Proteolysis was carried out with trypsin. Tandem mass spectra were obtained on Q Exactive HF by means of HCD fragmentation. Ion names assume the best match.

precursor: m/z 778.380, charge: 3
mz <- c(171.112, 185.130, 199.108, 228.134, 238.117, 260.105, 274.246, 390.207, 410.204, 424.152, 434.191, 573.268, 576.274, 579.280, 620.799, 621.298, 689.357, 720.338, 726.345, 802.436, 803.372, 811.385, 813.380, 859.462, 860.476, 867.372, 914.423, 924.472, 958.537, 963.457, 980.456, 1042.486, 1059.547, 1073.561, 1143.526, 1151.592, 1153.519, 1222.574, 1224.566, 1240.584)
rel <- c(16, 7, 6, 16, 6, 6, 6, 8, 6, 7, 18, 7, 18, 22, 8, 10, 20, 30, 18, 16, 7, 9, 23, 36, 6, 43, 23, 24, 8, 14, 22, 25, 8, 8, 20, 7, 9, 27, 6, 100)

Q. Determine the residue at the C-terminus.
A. K (lysine).

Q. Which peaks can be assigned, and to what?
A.
y5	579.280
y6 +F	726.345
y7 +S	813.380
y8 +T	914.423
y10 +GA	1042.486
y11 +T	1143.526
y12 +P	1240.584
y12++	620.799
b2 +LA	185.130
b5 +MQE	573.268
b6 +F	720.338
b7 +M[+15.9949]	867.372
b8 +I	980.456
y12-H2O	1222.574
b7-CH4SO	803.372
internal-PT-CO	171.112
internal-PT	199.108
internal-MQ	260.105
internal-EFM[+15.9949]	424.152
y12++ isotope	621.298

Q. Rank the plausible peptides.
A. LAMQEFM[+15.9949]ILPTGATSFTEAMK, high

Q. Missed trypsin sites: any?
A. No missed cleavages.

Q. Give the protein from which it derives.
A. Enolase (Eno, P15007), residues 230 to 250.